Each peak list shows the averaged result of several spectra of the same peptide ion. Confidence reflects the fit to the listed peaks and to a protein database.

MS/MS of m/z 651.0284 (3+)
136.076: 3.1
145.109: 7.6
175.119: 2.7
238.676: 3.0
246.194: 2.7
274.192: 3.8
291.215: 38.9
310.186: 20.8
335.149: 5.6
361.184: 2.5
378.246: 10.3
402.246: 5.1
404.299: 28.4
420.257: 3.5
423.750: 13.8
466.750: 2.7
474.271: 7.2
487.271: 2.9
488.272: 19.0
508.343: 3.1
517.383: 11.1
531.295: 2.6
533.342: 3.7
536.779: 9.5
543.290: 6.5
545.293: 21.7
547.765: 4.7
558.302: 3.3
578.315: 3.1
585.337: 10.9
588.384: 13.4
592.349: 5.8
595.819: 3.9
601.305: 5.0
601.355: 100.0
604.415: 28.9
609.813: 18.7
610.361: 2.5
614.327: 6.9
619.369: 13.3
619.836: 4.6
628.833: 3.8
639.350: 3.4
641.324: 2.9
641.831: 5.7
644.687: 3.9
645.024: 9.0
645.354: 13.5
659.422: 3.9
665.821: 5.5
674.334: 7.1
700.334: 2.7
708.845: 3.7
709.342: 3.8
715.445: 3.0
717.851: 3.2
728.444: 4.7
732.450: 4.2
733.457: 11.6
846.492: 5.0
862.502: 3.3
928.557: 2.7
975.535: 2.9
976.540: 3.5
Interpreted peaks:
291.215,y1 +K[+144.1021]
404.299,y2 +I
517.383,y3 +L
604.415,y4 +S
733.457,y5 +E
862.502,y6 +E
976.540,y7 +N
619.369,b3 +[+144.1021]-K[+144.1021]SD
310.186,b3++
732.450,b4 +I
846.492,b5 +N
423.750,b5++
975.535,b6 +E
488.272,b6++
545.293,b7++ +N
609.813,b8++ +E
674.334,b9++ +E
717.851,b10++ +S
601.355,b3-H2O
536.779,b7-NH3++
601.305,b8-NH3++
665.821,b9-NH3++
708.845,b10-H2O++
709.342,b10-NH3++
645.024,p-H2O+++
645.354,p-NH3+++
145.109,tag ion
Proposed peptide: [+144.1021]-K[+144.1021]SDINENEESLIK[+144.1021] (confident)
Elemental formula: C75[13C]9H143N20[15N]3O29; Calculated monoisotopic mass: 1950.0635 Da; Intensity explained: 71%; Backbone bonds with an ion: 10 of 12; Residues whose order the peaks leave open: K1-D3

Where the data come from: The origin of the sample is Plasmodium falciparum. Fragmentation: HCD.